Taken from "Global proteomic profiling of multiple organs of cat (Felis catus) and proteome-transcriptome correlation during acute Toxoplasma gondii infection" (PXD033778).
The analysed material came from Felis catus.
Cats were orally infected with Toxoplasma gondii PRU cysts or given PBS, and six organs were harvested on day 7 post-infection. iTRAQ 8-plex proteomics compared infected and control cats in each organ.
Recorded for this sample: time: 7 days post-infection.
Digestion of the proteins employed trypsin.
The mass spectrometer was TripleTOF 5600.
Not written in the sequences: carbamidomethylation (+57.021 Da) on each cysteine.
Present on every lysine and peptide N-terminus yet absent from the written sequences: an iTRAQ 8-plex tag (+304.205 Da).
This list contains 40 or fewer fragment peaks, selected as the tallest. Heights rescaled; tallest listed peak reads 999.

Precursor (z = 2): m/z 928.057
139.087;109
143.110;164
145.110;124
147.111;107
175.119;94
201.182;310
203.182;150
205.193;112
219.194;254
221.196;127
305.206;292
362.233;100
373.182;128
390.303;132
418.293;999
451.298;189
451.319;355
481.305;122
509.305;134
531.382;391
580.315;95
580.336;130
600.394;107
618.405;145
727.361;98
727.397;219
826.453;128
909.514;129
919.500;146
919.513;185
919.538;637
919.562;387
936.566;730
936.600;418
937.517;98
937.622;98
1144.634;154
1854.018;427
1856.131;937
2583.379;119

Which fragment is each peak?
418.293 (b1), 936.566 (y5), 919.538 (b6), 531.382 (b2), 919.562 (y5-NH3), 451.319 (y1), 1144.634 (b8), 618.405 (b3), 390.303 (a1), 373.182 (internal PQF), 600.394 (b3-H2O)

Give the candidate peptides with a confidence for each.
LISSVDPQFLK - 99%